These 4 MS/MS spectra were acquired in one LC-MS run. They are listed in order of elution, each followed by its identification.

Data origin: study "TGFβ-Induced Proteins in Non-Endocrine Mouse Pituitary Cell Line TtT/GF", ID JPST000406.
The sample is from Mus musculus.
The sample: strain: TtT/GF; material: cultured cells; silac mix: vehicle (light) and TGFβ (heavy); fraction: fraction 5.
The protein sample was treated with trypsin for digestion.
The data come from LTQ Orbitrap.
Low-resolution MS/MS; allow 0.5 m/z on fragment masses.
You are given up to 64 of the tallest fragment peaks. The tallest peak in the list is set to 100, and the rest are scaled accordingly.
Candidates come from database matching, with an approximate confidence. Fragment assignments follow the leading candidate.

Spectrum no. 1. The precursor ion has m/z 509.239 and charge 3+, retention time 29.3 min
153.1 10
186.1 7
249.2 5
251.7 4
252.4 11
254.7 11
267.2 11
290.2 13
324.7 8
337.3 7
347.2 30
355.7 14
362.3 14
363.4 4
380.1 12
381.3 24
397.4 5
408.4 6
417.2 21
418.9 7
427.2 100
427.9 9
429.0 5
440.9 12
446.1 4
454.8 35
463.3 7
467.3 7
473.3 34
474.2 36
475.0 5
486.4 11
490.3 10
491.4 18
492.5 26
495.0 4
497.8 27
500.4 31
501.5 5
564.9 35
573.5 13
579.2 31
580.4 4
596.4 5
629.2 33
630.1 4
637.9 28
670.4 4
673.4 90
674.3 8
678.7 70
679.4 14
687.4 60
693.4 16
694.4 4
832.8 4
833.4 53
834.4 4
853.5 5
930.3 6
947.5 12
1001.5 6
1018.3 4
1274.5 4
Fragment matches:
- y1 +K[Label:13C(6)], 153.1
- y2 +V, 252.4
- y3 +E, 381.3
- y5 +YE, 673.4
- y5^2+, 337.3
- y6 +C[Carbamidomethyl], 833.4
- y6^2+, 417.2
- y7 +N, 947.5
- y7^2+, 474.2
- b2 +HE, 267.2
- b3 +L, 380.1
- b4^2+ +Q, 254.7
- b5 +A, 579.2
- b5^2+, 290.2
- b6 +N, 693.4
- b6^2+, 347.2
- b7 +C[Carbamidomethyl], 853.5
- b7^2+, 427.2
- b9^2+ +YE, 573.5
- b10 +E, 1274.5
- b10^2+, 637.9
- b11^2+ +V, 687.4
- y6-18^2+, 408.4
- y8-17, 1001.5
- b2-18, 249.2
- b3-18, 362.3
- b4-18, 490.3
- b3-18 iso1, 363.4
- y5 iso1, 674.3
- b6 iso1, 694.4
- y6 iso1, 834.4
Best match: HELQANC[Carbamidomethyl]YEEVK[Label:13C(6)]
Match probability: 99%
Runners-up: none
Measured neutral mass: 1524.695 Da

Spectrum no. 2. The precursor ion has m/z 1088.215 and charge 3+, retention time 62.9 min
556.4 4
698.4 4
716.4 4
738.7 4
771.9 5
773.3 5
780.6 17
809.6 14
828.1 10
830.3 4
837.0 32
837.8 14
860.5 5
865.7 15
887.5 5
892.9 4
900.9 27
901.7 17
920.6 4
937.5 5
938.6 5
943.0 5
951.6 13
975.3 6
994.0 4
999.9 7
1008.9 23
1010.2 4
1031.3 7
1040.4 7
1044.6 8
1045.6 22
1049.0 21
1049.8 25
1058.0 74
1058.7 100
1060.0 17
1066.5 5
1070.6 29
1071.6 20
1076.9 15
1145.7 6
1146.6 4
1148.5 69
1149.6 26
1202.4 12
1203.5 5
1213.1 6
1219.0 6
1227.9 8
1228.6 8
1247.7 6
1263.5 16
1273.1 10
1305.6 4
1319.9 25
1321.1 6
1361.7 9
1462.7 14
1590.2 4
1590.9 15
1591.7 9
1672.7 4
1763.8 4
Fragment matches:
- y7, 809.6
- y10 +PLE, 1148.5
- y11 +V, 1247.7
- y12 +N, 1361.7
- y13 +T, 1462.7
- y15 +GA, 1590.9
- y25^2+, 1273.1
- b9, 975.3
- b12 +GGI, 1202.4
- b14^2+ +TQ, 716.4
- b15^2+ +Q, 780.6
- b16 +I, 1672.7
- b16^2+, 837.0
- b17^2+ +G, 865.7
- b18^2+ +A, 900.9
- b19^2+ +T, 951.6
- b21^2+ +NV, 1058.0
- b24^2+ +PLE, 1227.9
- b25^2+ +A, 1263.5
- b26^2+ +I, 1319.9
- b16-18^2+, 828.1
- b21-18^2+, 1049.0
- b20^2+ or y29^3+, 1008.9
- y10 iso1, 1149.6
- b12 iso1, 1203.5
Best match: HTHVQDGEAGGITQQIGATNVPLEAINEQTK[Label:13C(6)]
Match probability: 99%
Runners-up: none
Measured neutral mass: 3261.623 Da

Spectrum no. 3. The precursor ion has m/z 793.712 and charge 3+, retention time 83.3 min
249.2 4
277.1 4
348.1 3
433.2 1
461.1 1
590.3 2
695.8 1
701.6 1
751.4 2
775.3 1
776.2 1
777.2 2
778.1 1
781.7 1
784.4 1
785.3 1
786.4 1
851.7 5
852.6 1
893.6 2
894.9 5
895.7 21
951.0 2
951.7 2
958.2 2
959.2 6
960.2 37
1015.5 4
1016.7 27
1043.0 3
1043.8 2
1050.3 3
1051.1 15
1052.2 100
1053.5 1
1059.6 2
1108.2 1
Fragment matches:
- y15^2+, 851.7
- y17^2+ +ES, 960.2
- y18^2+ +L, 1016.7
- y19^2+ +A, 1052.2
- b2 +YL, 277.1
- b3 +A, 348.1
- y17-18^2+, 951.0
- y19-18^2+, 1043.0
- a2, 249.2
- y16^2+ or b16^2+, 895.7
Best match: YLALESMC[Carbamidomethyl]TLASSEFSHEAVK[Label:13C(6)]
Match probability: 90%
Runners-up: none
Measured neutral mass: 2378.114 Da

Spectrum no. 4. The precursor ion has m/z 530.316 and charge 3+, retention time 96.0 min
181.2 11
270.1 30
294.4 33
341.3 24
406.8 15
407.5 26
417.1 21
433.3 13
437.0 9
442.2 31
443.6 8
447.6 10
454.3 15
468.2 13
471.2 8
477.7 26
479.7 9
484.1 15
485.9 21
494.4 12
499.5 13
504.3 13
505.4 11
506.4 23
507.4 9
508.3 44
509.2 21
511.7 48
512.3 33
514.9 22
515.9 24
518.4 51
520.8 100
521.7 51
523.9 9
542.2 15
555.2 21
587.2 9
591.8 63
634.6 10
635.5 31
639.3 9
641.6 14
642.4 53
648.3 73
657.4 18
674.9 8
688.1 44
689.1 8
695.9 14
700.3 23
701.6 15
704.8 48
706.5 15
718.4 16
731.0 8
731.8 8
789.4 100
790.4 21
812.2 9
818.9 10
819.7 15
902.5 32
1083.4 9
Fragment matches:
- y1 +R[Label:13C(6)], 181.2
- y2 +L, 294.4
- y3 +I, 407.5
- y4 +V, 506.4
- y5 +E, 635.5
- y6 +A, 706.5
- y14^2+, 731.0
- b3 +QVL, 341.3
- b8^2+, 406.8
- b9^2+ +A, 442.2
- b12^2+ +AEV, 591.8
- b13^2+ +I, 648.3
- b14^2+ +L, 704.8
- b4 or y8^2+, 454.3
- y4 iso1, 507.4
Best match: QVLLSAAEAAEVILR[Label:13C(6)]
Match probability: 90%
Runners-up: none
Measured neutral mass: 1587.926 Da